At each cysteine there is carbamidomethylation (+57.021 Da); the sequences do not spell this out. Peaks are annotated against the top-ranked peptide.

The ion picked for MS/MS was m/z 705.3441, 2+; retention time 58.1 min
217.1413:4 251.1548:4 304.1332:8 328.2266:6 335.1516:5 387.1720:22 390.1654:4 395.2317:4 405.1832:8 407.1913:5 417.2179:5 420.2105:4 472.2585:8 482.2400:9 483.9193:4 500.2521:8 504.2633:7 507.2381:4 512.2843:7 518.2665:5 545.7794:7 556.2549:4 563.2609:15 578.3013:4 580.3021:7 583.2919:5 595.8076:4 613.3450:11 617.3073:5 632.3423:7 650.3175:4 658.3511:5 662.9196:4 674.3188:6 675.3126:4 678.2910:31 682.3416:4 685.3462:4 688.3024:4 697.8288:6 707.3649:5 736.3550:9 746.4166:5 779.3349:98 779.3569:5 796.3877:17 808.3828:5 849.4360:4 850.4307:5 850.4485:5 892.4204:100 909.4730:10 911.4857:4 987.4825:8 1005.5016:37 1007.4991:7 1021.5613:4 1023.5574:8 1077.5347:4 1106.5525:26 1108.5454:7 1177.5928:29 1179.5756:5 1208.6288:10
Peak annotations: 304.1332 b3 | 335.1516 y2 | 387.1720 b4-H2O | 390.1654 y6++ | 405.1832 b4 | 417.2179 int. MATI | 500.2521 b5-H2O | 518.2665 b5 | 563.2609 y4 | 580.3021 y10-H2O++ | 613.3450 b6-H2O | 678.2910 y5 | 779.3349 y6 | 892.4204 y7 | 987.4825 y8-H2O | 1005.5016 y8 | 1106.5525 y9 | 1177.5928 y10
Matches:
1. TMATILTDDICR (confidence 99%)
Monoisotopic mass: 1408.6690 Da; Precursor mass error: +3.3 ppm; Share of listed intensity explained: 62%; Neutral mass: 1408.674 Da; Residues the ladder does not order: T1-M2, D9-I10, C11-R12

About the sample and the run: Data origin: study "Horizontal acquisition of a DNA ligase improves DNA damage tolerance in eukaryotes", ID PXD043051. Material from Adineta vaga was analysed. Recorded for this sample: material: whole animal soluble protein extract. Digestion of the proteins employed trypsin. What were the spectra measured on? timsTOF Pro.